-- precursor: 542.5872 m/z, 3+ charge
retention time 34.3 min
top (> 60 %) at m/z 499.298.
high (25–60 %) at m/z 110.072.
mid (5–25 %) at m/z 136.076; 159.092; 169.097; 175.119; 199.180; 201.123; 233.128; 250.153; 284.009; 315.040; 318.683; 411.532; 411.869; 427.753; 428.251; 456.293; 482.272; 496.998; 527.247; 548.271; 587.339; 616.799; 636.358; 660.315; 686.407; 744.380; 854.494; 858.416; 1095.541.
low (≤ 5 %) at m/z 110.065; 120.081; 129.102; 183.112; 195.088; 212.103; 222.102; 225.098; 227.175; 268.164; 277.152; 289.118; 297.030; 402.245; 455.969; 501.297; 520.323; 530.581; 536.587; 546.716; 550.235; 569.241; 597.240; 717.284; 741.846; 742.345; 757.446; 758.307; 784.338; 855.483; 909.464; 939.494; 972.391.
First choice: (+42.01)-TYSHGESWHPNLR (very high)
Formula: C72H100N22O22 | Bonds covered: 9 of 12 | Measured neutral mass: 1624.740 Da | Residues the ladder does not order: G5-E6, S7-W8, N11-L12
Annotated peaks:
- y4, 499.298
- imm(H), 110.072
- imm(Y), 136.076
- y10 2+, 616.799
- y9 2+, 548.271
- y5, 636.358
- y9, 1095.541
- y11 2+, 660.315
- y1, 175.119
- y4 2+, 250.153
- imm(W), 159.092
- y5 2+, 318.683
- y4-NH3, 482.272
- y10 3+, 411.532
- internal-SH, 225.098
- internal-PN, 212.103
- y7, 909.464
- y12 2+ isotope, 742.345
- b6, 717.284
- b2-H2O, 289.118
- precursor-H2O 3+, 536.587
- internal-HG, 195.088
- y3, 402.245
- y12 2+, 741.846
- b8-H2O, 972.391

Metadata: The sample was obtained from Homo sapiens. Cleavage enzyme: trypsin. Acquired with HCD fragmentation.